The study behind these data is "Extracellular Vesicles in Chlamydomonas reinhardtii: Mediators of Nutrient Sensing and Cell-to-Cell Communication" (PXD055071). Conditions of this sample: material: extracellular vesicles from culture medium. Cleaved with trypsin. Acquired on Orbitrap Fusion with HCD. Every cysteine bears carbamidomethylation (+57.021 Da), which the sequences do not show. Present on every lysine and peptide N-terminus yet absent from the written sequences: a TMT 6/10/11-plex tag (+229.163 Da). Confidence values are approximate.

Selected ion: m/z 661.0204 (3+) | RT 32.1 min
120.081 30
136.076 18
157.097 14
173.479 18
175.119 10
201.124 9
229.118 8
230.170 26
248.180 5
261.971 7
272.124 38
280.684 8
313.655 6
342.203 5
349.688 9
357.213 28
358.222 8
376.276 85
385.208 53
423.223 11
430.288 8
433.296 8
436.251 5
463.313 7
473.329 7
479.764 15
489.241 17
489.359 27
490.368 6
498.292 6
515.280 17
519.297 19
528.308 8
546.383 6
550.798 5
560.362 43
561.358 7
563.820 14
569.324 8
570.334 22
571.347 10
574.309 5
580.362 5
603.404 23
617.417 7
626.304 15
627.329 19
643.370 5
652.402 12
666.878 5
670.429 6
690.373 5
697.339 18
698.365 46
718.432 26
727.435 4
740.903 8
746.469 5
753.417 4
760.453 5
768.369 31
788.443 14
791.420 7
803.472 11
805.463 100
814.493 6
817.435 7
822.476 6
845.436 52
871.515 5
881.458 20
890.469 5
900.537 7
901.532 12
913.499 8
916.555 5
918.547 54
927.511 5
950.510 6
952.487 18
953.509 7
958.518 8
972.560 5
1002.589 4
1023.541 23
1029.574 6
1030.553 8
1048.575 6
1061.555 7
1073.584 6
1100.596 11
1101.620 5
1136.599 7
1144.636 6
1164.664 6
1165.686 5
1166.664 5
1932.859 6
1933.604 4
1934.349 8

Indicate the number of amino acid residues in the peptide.
Length: 19 residues.

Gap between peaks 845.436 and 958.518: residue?
The spacing of 113.082 matches leucine or isoleucine (L/I), whose residue mass is 113.084.

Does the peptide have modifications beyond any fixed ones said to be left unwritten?
No.

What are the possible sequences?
{"AGGPDAFLAALAAHGAGER": "firm"}

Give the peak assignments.
F immonium 120.081
y1 175.119
cleaved tag 230.170
y6++ 313.655
b2 358.222
y5 489.241
y6 626.304
b5 627.329
y7 697.339
b6 698.365
y8 768.369
a7 817.435
b7 845.436
y9 881.458
y10 952.487
b8 958.518
y11 1023.541
b9 1029.574
b10 1100.596
y12 1136.599

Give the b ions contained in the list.
b2, b5, b6, b7, b8, b9 and b10.